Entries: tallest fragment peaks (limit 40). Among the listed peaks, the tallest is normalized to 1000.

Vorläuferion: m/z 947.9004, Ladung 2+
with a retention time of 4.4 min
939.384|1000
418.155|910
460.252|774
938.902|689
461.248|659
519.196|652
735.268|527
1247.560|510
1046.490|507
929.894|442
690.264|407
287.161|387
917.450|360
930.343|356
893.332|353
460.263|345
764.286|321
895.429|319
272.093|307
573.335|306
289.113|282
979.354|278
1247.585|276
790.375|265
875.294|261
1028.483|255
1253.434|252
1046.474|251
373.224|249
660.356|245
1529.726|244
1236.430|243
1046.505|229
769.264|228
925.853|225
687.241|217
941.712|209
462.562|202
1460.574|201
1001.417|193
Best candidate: C(+57.02)QETESNEEQSISPEK
How sure: 90%
Calculated monoisotopic mass: 1893.7898 Da
Error: -1.9 ppm
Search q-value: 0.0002
Protein match: A-kinase anchor protein 12 (Akap12, Q9WTQ5)
Position in protein: 1280-1295
Species: Mus musculus
Ions assigned:
ion	m/z
y4	460.25
b4	519.20
y5	573.34
y6	660.36
b6	735.27
y8	917.45
precursor-H2O++	938.90
precursor-NH3++	939.38
y9-H2O	1028.48
y9	1046.51
y11	1247.59

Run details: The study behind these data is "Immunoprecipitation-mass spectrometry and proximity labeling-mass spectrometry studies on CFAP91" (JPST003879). The sample was obtained from Mus musculus. Conditions of this sample: method: nanoLC-MS/MS, timsTOF Pro. The sample was digested using trypsin.